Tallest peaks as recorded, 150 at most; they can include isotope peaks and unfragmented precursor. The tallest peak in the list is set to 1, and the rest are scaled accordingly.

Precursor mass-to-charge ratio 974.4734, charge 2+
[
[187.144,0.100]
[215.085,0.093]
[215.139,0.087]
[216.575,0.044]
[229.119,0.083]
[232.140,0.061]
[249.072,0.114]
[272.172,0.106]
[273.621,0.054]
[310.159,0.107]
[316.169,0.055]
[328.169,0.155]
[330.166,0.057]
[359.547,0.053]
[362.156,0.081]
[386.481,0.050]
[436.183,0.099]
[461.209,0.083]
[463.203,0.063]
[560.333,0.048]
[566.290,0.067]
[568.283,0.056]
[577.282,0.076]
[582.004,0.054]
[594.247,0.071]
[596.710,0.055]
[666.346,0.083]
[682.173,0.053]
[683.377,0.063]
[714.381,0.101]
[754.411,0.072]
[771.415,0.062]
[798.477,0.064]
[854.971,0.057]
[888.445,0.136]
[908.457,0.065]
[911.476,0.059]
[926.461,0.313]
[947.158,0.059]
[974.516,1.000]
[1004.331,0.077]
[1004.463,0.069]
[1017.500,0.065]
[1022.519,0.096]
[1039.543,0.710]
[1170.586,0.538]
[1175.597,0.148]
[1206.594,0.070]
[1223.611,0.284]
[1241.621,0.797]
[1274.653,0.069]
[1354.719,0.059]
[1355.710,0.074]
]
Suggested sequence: QPGSTIVAGDIMAIMTLDD 0.99
Mass error: -0.3 ppm; Cleavages seen: 10 of 18; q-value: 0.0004; Precursor neutral mass: 1946.932 Da; Cleavage: one end was not made by the enzyme; Order taken from the database: Q1-V7, G9-D10
Assigned peaks:
249.072 → y2+
362.156 → y3+
463.203 → y4+
594.247 → y5+
683.377 → b7+
754.411 → b8+
926.461 → b10+
1039.543 → b11+
1170.586 → b12+
1241.621 → b13+
1354.719 → b14+
566.290 → b6-H2O+
666.346 → b7-NH3+
908.457 → b10-H2O+
1022.519 → b11-NH3+
1223.611 → b13-H2O+
187.144 → int(TI-CO)
215.139 → int(TI)
229.119 → int(DI)
316.169 → int(IMA)
330.166 → int(TLD)
461.209 → int(MTLD)

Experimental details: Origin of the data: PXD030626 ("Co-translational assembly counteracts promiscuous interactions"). Species: Saccharomyces cerevisiae. Sample conditions: material: affinity pull-down eluate. Cleavage enzyme: trypsin. The data come from Orbitrap Fusion Lumos. Fragments with a clear isotope pattern were recalculated as singly charged ions.